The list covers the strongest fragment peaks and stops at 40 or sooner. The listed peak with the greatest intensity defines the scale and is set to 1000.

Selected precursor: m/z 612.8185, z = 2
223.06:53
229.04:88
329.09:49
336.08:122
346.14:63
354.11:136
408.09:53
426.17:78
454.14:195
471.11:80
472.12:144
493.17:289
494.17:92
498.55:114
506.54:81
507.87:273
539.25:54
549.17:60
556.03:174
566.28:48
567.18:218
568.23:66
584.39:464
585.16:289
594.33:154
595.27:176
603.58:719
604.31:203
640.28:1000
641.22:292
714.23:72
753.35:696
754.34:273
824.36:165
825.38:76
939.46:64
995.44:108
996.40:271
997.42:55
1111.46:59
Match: LDGN[Deamidated]AIFFQAK 95%
Mods: deamidation on N4
Theoretical neutral mass: 1223.6186 Da
Mass error: +3.1 ppm
Matched intensity: 65%
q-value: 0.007
Order not shown by the fragments: Q9-K11
Identified fragments: 229.04 b2; 329.09 y3-17; 346.14 y3; 454.14 b5-18; 472.12 b5; 493.17 y4; 494.17 y4 13C; 498.55 y9(2+); 567.18 b6-18; 603.58 precursor-18(2+); 640.28 y5; 641.22 y5 13C; 714.23 b7-18; 753.35 y6; 754.34 y6 13C; 824.36 y7; 825.38 y7 13C; 939.46 y8; 996.40 y9; 997.42 y9 13C; 1111.46 y10

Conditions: The sample: run type: standard; material: synthetic tryptic peptide pool. The instrument was Orbitrap Fusion ETD, and the fragmentation method was CID. Fragment m/z values are accurate only to about 0.5. Sample: chemically synthesised peptides.